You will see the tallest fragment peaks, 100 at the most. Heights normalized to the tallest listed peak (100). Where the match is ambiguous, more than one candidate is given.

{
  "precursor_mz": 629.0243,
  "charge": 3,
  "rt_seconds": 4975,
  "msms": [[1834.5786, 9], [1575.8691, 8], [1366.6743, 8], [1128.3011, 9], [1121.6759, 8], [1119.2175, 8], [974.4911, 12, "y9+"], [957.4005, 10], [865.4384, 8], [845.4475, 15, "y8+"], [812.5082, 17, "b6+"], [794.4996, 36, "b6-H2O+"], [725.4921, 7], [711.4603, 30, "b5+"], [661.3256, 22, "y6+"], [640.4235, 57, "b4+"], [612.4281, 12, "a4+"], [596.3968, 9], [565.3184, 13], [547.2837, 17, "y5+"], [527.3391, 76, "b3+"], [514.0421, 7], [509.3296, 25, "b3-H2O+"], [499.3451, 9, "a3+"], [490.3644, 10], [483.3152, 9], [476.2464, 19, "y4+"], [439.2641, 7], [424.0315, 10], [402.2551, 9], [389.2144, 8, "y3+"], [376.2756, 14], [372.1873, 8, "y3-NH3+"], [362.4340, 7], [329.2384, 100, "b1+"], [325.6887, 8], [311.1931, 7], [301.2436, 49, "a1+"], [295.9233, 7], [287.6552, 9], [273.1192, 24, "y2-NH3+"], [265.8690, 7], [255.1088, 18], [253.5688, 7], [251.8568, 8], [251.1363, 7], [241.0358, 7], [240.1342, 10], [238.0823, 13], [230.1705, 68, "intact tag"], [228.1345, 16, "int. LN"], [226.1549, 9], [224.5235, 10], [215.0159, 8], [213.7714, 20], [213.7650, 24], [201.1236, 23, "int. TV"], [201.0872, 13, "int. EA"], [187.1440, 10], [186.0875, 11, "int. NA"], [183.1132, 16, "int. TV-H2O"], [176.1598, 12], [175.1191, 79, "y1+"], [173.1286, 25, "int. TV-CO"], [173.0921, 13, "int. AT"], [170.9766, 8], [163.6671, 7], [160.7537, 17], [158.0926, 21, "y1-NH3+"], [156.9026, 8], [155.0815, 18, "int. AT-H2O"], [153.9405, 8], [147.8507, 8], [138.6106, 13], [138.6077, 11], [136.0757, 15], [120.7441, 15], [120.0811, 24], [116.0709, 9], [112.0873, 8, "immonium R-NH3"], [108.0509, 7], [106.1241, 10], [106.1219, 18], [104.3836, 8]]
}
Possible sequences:
  (tmt)-VPTIATVEALNASVDR (0.99)
Calculated mass: 1884.0519 Da | Mass error: -0.5 ppm | Backbone bonds with an ion: 12 of 15 | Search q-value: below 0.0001 | Precursor neutral mass: 1884.051 Da | Residues whose order the peaks leave open: P2-T3, A9-L10, V14-D15

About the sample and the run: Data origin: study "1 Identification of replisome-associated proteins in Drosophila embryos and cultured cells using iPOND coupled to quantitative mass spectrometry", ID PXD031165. The sample was sourced from Drosophila melanogaster. Sample conditions: material: whole embryos; time: 3-5 h after egg laying (post-MZT); extract: iPOND streptavidin pull-down of EdU-labelled nascent chromatin; multiplexed conditions: EdU pulse and thymidine chase replicates. Proteins were digested with trypsin. Precursors were fragmented using HCD.